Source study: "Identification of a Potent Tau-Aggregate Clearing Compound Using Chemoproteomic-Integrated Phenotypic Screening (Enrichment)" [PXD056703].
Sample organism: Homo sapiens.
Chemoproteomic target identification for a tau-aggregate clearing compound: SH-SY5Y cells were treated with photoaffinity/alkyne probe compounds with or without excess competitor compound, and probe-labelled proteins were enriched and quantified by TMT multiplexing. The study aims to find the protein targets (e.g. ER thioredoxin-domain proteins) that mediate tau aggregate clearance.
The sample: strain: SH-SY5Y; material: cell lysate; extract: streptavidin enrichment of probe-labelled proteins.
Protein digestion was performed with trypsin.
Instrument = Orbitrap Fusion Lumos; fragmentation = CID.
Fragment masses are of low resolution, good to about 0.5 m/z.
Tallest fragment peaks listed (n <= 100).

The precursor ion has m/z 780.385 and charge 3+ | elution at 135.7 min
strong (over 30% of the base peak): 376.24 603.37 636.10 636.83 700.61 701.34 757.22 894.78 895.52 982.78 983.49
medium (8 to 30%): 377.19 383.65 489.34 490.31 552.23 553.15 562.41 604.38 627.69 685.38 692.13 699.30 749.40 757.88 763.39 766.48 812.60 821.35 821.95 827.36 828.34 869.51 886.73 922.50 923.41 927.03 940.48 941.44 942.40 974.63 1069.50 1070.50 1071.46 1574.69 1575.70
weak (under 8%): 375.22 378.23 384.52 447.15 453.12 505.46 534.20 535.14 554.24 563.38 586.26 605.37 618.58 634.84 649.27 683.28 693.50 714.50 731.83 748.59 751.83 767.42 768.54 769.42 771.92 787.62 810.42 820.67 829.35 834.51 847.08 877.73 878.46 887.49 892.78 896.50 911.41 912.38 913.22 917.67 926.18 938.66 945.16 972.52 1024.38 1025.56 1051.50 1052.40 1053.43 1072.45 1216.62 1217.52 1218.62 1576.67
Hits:
1) SSYDVFQLEFNDGAYNIK[TMT6plex] - very strong
Modified residues: a TMT 6/10/11-plex tag on K18; Calculated mass: 2338.1320 Da; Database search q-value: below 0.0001
Labelled peaks: {"376.24": "y1", "377.19": "y1 isotope", "383.65": "y4(2+)", "453.12": "b4", "489.34": "y2", "490.31": "y2 isotope", "534.20": "b5-H2O", "552.23": "b5", "562.41": "y8(2+)", "603.37": "y3", "636.10": "y9(2+)", "699.30": "b6", "700.61": "y10(2+)", "749.40": "y4-NH3", "751.83": "b13(2+)", "757.22": "y11(2+)", "766.48": "y4", "767.42": "y4 isotope", "810.42": "b7-NH3", "821.35": "y12(2+)", "827.36": "b7", "894.78": "y13(2+)", "922.50": "b8-H2O", "940.48": "b8", "982.78": "b17(2+)", "1051.50": "b9-H2O", "1069.50": "b9", "1216.62": "b10"}